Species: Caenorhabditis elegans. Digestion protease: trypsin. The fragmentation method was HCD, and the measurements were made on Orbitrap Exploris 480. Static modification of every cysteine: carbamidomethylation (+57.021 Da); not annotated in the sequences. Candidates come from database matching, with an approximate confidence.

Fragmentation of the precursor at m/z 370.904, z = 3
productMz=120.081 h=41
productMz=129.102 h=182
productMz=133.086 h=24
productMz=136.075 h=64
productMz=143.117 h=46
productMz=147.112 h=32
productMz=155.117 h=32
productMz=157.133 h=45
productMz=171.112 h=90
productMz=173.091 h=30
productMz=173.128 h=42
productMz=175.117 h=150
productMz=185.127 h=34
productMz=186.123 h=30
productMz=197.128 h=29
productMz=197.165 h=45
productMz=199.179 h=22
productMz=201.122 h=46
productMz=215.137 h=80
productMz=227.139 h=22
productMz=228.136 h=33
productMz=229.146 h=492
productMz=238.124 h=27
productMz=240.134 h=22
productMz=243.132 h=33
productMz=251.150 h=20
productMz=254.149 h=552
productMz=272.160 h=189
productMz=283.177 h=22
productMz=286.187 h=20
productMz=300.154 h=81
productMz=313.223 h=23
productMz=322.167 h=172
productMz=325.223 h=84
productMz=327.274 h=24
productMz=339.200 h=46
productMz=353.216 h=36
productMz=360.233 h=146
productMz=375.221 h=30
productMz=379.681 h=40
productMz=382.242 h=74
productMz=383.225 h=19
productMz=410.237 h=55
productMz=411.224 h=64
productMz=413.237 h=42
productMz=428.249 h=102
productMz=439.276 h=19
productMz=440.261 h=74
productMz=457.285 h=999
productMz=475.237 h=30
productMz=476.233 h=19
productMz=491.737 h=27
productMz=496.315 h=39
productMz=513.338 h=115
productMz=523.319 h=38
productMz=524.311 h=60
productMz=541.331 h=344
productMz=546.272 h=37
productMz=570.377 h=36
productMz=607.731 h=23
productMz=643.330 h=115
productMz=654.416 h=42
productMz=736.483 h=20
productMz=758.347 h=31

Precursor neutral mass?
The calculation (m/z − 1.00728) × 3 returns 1109.690 Da.

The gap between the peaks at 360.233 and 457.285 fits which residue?
The residue matching the gap of 97.052 is proline (P), residue mass 97.053.

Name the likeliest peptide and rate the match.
{"KLADLLPGKR": "99%"}

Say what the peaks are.
y4 (457.29), y4++ (229.15), b5 (541.33), y1 (175.12), y3 (360.23), a5 (513.34), b4 (428.25), internal-LAD (300.15), y4-NH3 (440.26), b4-NH3 (411.22), b5-NH3 (524.31), b4-H2O (410.24), internal-LA-CO (157.13), b6 (654.42), internal-LADL (413.24), b5-H2O (523.32), internal-LA (185.13), internal-GK (186.12), b3 (313.22), internal-PGK (283.18), y2-NH3 (286.19), y4-H2O (439.28)